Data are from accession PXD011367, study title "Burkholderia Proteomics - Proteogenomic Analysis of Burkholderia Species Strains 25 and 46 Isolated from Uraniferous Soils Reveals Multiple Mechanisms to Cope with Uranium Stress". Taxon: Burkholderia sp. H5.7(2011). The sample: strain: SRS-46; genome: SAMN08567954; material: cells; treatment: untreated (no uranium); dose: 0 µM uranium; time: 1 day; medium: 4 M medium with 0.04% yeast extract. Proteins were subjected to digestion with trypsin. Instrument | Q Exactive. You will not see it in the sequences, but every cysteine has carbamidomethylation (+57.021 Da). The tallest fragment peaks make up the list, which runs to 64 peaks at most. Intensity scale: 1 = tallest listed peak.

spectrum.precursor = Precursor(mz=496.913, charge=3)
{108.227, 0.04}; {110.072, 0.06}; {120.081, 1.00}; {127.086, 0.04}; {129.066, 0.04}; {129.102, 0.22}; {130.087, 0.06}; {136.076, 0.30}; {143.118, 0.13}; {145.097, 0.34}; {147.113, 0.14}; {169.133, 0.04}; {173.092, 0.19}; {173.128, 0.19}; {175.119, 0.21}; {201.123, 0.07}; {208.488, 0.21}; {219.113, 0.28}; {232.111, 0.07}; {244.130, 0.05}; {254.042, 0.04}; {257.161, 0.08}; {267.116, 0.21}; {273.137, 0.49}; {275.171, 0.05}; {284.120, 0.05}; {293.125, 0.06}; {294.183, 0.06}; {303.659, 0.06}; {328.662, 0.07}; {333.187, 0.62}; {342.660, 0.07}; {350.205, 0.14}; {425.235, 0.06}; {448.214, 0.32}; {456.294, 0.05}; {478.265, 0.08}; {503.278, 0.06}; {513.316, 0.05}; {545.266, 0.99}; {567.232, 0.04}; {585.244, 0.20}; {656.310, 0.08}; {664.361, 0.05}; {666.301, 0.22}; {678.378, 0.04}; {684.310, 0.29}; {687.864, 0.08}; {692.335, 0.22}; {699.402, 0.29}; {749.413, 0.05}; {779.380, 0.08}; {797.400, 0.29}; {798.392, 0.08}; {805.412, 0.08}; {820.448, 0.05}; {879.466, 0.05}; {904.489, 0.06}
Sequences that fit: {"CVSHTVLFPDGTR": "99%"}
Modified residues: only the fixed ones | Elemental formula: C64H101N19O20S | Matched intensity: 60% | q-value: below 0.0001 | Measured neutral mass: 1487.717 Da
Ion assignments:
110.072 H immonium
120.081 F immonium
173.128 TV-CO internal
175.119 y1
201.123 TV internal
232.111 a2
273.137 y5 2+
284.120 b5-H2O 2+
293.125 b5 2+
333.187 y3
342.660 b6 2+
448.214 y4
545.266 y5
567.232 b5-H2O
585.244 b5
666.301 b6-H2O
684.310 b6
692.335 y6
779.380 b7-H2O
797.400 b7
805.412 y7
904.489 y8